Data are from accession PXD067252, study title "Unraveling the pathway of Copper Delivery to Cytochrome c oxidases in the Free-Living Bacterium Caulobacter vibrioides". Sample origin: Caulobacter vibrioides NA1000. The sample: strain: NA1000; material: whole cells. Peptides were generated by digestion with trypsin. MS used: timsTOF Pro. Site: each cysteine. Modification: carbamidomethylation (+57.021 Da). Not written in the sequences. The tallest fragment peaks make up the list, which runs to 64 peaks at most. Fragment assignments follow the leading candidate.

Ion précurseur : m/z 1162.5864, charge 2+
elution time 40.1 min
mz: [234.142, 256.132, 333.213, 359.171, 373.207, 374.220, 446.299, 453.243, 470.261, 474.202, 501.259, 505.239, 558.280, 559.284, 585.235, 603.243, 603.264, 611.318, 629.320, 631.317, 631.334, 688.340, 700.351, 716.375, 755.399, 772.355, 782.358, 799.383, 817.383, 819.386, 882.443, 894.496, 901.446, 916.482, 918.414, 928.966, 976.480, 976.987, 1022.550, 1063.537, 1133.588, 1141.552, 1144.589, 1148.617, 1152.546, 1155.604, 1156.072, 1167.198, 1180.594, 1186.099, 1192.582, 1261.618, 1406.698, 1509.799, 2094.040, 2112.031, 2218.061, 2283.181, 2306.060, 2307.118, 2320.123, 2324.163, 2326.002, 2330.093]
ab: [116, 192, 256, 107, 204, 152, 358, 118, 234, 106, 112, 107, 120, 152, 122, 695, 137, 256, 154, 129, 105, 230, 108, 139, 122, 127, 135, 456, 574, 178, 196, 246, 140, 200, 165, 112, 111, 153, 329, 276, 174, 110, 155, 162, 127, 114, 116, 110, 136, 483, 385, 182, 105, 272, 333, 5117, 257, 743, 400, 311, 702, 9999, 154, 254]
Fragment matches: 2324.16 (p) | 799.38 (b9-H2O) | 1192.58 (y10) | 1063.54 (y9) | 611.32 (b7-H2O) | 373.21 (b4) | 916.48 (y8) | 256.13 (b3-H2O) | 1261.62 (b13) | 629.32 (b7) | 976.99 (y18++ M+1) | 558.28 (b6) | 501.26 (b5) | 976.48 (y18++) | 1406.70 (y12)
Assignment: SSVVQGASTTTIEFNLGEDLQK (confidence 0.90)
PTMs: none; Formula: C99H162N26O38; Monoisotopic mass: 2323.1543 Da; Precursor error: +1.7 ppm; Share of listed intensity explained: 45%; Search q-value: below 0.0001; Protein: Cation/multidrug efflux pump AcrB (acrB, A0A0H3CCS3); Taxon: Caulobacter vibrioides; Observed mass: 2323.158 Da; Order taken from the database: S1-V4, S8-T10, T11-I12, N15-K22